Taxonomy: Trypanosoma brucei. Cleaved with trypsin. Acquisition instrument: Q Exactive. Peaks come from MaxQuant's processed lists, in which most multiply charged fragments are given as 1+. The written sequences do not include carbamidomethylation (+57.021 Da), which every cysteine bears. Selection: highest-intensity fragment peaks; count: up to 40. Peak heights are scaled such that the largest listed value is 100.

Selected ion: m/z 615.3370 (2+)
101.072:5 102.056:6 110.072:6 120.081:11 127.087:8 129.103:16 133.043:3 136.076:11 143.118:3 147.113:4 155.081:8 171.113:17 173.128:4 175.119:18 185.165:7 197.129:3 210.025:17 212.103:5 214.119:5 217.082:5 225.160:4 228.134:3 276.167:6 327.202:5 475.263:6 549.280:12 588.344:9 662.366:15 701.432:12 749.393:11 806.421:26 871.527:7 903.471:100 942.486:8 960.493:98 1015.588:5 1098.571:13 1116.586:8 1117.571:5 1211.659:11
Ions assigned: 127.087: internal-GP-CO, 133.043: immonium C(cam), 143.118: a2, 155.081: internal-GP, 171.113: b2, 175.119: y1, 212.103: internal-GPG, 214.119: internal-GVG, 276.167: y2, 327.202: b4, 549.280: y4, 662.366: y5, 749.393: y6, 806.421: y7, 903.471: y8, 942.486: y9-H2O, 960.493: y9, 1098.571: y11-H2O, 1116.586: y11
Sequence: IGVGPGSICITR (high, 99%)
PTMs: only the fixed ones; Calculated monoisotopic mass: 1228.6598 Da; Error: -0.3 ppm; Share of listed intensity explained: 70%; Cleavages seen: 10 of 11; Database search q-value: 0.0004; Protein: Inosine-5'-monophosphate dehydrogenase (Tb05.1P6.110, Q57ZS7); Precursor neutral mass: 1228.659 Da; Order not shown by the fragments: C9-I10